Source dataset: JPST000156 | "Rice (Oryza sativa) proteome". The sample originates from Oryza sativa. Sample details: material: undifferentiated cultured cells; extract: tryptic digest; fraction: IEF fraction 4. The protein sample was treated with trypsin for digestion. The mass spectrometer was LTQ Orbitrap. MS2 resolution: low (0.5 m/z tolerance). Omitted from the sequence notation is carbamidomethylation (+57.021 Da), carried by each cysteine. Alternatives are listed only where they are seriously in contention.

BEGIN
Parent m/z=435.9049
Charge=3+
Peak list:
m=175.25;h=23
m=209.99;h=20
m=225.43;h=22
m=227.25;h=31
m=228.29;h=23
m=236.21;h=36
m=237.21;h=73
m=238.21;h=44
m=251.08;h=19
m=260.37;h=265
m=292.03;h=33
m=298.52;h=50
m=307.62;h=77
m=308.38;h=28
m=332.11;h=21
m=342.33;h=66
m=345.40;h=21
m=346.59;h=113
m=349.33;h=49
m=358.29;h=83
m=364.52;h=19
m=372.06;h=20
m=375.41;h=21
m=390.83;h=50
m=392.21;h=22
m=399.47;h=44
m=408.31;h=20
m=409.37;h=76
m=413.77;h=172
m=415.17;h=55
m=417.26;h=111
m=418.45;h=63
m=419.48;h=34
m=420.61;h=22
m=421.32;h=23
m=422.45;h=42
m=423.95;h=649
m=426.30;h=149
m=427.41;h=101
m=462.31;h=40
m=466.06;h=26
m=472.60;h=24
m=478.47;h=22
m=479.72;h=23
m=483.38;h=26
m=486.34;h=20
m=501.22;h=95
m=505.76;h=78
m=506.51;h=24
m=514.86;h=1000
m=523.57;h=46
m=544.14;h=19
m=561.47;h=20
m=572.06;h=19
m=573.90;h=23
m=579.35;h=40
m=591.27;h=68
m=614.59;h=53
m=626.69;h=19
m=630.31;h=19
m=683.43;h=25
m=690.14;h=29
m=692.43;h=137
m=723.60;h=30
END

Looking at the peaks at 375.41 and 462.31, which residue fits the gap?
A residue mass of 87.03, that of serine (S), matches the observed gap of 86.90.

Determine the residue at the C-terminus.
Lysine (K)

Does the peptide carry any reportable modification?
No reportable modification.

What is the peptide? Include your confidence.
RSVGTLTESDLK (confidence 95%)

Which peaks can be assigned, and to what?
b10-H2O++: 514.86
y2: 260.37
b8-H2O++: 413.77
y6: 692.43
y6++: 346.59
b5: 501.22
b7++ or y3-NH3: 358.29
y4: 462.31
y3: 375.41

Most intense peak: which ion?
That peak, m/z 514.86, is b10-H2O++: the first 10 residues (RSVGTLTESD), charge 2+ after loss of water.

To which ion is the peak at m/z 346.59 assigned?
The identity of the m/z 346.59 peak is y6++: the last 6 residues (TESDLK), charge 2+.

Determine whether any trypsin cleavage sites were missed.
1, on the C-terminal side of R1.